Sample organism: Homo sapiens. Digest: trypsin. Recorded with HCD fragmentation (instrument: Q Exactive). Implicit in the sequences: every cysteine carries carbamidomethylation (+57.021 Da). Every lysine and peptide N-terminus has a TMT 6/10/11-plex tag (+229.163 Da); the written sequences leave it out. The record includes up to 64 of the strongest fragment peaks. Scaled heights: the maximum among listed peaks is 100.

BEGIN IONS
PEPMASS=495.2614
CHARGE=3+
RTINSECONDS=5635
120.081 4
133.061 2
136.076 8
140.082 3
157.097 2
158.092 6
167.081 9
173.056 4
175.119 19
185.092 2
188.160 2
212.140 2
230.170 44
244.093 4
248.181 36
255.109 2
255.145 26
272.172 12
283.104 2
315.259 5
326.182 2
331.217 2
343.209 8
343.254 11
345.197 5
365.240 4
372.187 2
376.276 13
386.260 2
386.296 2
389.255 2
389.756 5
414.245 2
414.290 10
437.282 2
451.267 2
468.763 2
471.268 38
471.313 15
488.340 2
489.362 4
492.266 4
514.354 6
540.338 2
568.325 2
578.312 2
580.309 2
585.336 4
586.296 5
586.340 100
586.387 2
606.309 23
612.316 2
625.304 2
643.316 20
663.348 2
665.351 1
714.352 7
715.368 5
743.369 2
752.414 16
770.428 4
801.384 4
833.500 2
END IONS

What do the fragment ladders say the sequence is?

The precursor's neutral mass is 1482.762 Da, given m/z 495.2614 and charge 3+.

Here is the y series, read from the C-terminus and starting from water plus a proton (19.018):
y1 175.119: +156.101 = R
y2 272.172: +97.053 = P
y3 343.209: +71.037 = A
y4 414.245: +71.036 = A
y5 471.268: +57.023 = G
y6 586.296: +115.028 = D
y7 643.316: +57.020 = G
y8 714.352: +71.036 = A
y9 801.384: +87.032 = S
How far from the last y ion to MH+? 682.39 = a gap (residues unknown)

b series, N-terminal residue first, counted from a proton (1.007):
b1 343.254: +342.247 = L/I with the terminal +229.16
b2 414.290: +71.036 = A
b3 471.313: +57.023 = G
b4 586.340: +115.027 = D
b6 770.428: +184.088 = a gap consistent with P + S

b 586.340 plus y 801.384 differs from the neutral mass plus two protons by 97.05 = P

We match the spectrum to LAGDPSAGDGAAPR, calculated mass 1482.763 Da. The mass differences alone cannot distinguish L from I.

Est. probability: 0.99
Labelled peaks:
internal PS-28	157.097
y(1)-17	158.092
internal PS-18	167.081
internal GD	173.056
y(1)	175.119
internal PS	185.092
cleaved tag	230.170
internal AGD	244.093
y(2)-17	255.145
y(2)	272.172
a(1)	315.259
y(3)-17	326.182
y(3)	343.209
b(1)	343.254
a(2)	386.296
y(4)	414.245
b(2)	414.290
y(5)	471.268
b(3)	471.313
b(4)-18	568.325
y(6)	586.296
b(4)	586.340
y(7)-18	625.304
y(7)	643.316
y(8)	714.352
b(6)-18	752.414
b(6)	770.428
y(9)	801.384